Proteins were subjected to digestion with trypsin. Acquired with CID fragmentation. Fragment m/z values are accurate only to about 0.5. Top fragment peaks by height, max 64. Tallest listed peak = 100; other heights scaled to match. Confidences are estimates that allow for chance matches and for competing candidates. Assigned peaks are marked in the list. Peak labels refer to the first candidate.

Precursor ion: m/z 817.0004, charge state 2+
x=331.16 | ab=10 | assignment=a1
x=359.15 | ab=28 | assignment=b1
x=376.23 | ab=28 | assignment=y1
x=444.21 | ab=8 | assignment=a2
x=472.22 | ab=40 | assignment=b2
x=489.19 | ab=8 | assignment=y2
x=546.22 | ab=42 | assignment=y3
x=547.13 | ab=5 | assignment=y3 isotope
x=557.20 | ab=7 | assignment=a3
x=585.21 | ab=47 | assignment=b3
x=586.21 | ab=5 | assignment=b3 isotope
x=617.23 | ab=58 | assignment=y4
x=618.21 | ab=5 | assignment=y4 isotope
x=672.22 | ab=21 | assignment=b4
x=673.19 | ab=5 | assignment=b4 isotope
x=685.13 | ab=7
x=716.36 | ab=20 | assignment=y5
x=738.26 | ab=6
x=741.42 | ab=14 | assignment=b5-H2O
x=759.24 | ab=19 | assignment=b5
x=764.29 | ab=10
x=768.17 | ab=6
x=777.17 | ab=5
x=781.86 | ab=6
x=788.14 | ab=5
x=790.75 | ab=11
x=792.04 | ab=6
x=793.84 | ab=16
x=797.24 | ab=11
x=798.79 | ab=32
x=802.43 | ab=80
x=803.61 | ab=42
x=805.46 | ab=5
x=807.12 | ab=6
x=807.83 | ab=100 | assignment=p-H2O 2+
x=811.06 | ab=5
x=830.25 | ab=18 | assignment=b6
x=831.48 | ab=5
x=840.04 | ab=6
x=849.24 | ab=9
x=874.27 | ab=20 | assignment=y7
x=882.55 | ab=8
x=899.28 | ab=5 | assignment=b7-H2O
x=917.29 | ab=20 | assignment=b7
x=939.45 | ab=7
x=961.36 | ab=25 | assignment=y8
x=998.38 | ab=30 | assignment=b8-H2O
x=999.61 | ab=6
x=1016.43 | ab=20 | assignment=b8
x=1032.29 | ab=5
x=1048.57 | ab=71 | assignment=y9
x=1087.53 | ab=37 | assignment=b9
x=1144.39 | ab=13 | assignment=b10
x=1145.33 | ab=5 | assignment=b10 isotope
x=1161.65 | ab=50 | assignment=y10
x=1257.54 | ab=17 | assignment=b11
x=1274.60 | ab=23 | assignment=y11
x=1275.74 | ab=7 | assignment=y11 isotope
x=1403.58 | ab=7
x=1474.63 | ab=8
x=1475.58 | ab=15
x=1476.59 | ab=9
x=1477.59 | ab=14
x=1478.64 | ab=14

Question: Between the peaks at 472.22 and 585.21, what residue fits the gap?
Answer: Gap 112.99: leucine or isoleucine (L/I), residue mass 113.08.

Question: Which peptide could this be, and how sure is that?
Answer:
#1 [TMT6plex]-EIISSASVAGLK[TMT6plex] (secure, 99%)